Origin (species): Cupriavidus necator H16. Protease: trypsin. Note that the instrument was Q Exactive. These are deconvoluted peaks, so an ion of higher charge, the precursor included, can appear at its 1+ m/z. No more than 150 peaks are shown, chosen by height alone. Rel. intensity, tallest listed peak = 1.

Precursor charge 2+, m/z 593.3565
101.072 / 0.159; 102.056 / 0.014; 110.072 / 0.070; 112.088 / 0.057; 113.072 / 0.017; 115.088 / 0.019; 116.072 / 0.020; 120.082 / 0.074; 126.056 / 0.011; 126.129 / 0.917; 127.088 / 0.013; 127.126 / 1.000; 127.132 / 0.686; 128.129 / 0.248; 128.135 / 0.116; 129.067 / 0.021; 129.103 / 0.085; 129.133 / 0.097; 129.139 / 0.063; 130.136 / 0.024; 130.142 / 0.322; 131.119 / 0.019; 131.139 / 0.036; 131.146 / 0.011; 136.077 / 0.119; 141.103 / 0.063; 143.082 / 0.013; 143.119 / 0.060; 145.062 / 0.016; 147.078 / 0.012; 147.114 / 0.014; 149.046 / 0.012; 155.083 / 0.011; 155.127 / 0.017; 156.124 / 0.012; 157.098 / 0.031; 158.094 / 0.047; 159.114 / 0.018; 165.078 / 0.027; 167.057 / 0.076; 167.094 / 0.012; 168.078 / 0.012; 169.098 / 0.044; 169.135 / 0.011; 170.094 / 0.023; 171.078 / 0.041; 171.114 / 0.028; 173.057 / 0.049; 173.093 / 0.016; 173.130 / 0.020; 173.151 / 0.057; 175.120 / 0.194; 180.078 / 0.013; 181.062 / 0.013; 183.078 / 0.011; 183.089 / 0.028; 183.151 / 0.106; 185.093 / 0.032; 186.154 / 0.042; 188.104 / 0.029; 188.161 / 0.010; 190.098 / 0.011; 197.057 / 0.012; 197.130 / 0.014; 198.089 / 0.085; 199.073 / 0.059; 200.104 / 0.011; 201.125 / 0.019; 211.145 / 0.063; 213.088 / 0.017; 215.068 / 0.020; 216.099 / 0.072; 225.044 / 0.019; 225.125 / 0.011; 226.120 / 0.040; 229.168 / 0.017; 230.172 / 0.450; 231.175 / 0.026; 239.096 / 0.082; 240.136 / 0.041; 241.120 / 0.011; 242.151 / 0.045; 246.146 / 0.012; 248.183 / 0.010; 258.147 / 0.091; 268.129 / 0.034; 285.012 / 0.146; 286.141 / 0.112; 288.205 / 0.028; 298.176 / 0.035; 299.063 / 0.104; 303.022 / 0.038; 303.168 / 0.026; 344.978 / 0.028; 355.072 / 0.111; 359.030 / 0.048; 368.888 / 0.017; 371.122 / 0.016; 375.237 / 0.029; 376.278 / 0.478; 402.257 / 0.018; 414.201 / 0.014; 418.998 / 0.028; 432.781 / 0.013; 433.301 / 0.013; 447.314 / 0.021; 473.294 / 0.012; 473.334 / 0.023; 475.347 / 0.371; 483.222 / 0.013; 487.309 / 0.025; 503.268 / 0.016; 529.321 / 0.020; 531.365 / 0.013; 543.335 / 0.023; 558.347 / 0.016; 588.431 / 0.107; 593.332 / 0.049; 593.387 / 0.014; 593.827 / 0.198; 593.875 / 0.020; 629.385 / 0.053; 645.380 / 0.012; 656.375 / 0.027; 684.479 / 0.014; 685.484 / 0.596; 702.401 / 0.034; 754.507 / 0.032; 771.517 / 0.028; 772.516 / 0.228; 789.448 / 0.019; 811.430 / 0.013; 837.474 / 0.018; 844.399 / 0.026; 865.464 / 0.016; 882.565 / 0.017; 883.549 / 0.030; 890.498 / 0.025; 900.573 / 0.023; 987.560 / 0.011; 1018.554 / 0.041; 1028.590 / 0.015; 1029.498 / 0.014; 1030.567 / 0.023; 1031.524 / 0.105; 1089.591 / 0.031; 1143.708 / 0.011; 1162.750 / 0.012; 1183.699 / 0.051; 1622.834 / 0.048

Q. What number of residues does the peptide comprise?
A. Residue count: 9.

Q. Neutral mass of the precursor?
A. From (m/z − 1.00728) × 2 we get 1184.698 Da.

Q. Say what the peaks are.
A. 376.278 (y1 +K(+229.16)) | 475.347 (y2 +V) | 588.431 (y3 +I) | 685.484 (y4 +P) | 772.516 (y5 +S) | 900.573 (y6 +Q) | 173.057 (b2 +DG) | 286.141 (b3 +L) | 414.201 (b4 +Q) | 754.507 (y5-H2O) | 882.565 (y6-H2O) | 883.549 (y6-NH3) | 268.129 (b3-H2O) | 483.222 (b5-H2O) | 145.062 (a2) | 258.147 (a3) | 298.176 (SPI internal) | 101.072 (imm. Q) | 230.172 (tag ion) | 126.129 (tag reporter) | 127.126 (tag reporter) | 127.132 (tag reporter) | 128.129 (tag reporter) | 128.135 (tag reporter) | 129.133 (tag reporter) | 129.139 (tag reporter) | 130.136 (tag reporter) | 130.142 (tag reporter) | 131.139 (tag reporter) | 131.146 (tag reporter) | 231.175 (tag ion M+1)

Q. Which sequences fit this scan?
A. DGLQSPIVK(+229.16) 99%

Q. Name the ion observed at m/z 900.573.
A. m/z 900.573: y6, the last 6 residues (QSPIVK), charge 1+.